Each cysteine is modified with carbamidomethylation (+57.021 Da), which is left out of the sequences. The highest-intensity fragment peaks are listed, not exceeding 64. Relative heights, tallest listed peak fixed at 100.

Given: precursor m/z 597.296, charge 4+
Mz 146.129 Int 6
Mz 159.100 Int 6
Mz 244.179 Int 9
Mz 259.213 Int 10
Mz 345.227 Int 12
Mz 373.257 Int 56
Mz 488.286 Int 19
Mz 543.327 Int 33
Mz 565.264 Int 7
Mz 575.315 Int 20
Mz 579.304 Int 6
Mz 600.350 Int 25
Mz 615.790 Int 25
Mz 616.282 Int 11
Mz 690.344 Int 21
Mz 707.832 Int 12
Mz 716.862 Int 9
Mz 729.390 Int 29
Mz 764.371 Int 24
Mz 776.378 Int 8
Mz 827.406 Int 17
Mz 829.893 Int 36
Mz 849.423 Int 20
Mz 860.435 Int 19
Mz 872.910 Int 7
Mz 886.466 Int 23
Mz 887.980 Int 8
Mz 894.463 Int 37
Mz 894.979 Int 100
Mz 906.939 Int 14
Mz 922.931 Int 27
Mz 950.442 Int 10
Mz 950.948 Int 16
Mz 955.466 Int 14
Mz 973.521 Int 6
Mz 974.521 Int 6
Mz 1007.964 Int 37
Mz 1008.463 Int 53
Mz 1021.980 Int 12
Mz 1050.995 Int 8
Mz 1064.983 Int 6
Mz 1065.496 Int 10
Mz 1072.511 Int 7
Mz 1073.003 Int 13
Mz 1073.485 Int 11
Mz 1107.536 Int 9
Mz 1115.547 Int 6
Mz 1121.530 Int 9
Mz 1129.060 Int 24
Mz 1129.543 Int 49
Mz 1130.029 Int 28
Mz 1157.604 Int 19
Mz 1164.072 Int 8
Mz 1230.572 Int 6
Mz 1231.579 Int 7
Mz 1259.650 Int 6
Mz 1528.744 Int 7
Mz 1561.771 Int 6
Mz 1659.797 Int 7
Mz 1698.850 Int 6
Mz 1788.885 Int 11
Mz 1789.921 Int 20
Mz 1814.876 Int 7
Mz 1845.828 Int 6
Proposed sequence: KLNDSDHQSSTSPLMEGTPTIK [99%]
Modifications: none; Elemental formula: C99H164N28O38S; Backbone bonds with an ion: 18 of 21; Precursor neutral mass: 2385.155 Da; Stretches of unproven order: S12-P13, T18-P19
Labelled peaks: 146.129 is c1; 244.179 is z2; 259.213 is c2; 345.227 is z3; 373.257 is c3; 488.286 is c4; 543.327 is z5; 565.264 is c10++; 575.315 is c5; 579.304 is z11++; 600.350 is z6; 615.790 is c11++; 690.344 is c6; 707.832 is c13++; 716.862 is z14++; 729.390 is z7; 764.371 is c14++; 827.406 is c7; 829.893 is c15++; 849.423 is z16++; 860.435 is z8; 906.939 is z17++; 922.931 is c17++; 950.442 is z18++; 950.948 is z18++ isotope; 955.466 is c8; 973.521 is z9; 974.521 is z9+H; 1007.964 is z19++; 1008.463 is z19++ isotope; 1021.980 is c19++; 1064.983 is z20++; 1072.511 is c20++; 1121.530 is z21++; 1129.060 is c21++; 1129.543 is c10; 1157.604 is z11; 1230.572 is c11; 1231.579 is c11 isotope; 1698.850 is z16+H

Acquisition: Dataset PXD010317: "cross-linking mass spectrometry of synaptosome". Material from Mus musculus was analysed. Cleaved with trypsin. Precursors were fragmented using ETD; instrument: LTQ Orbitrap Elite.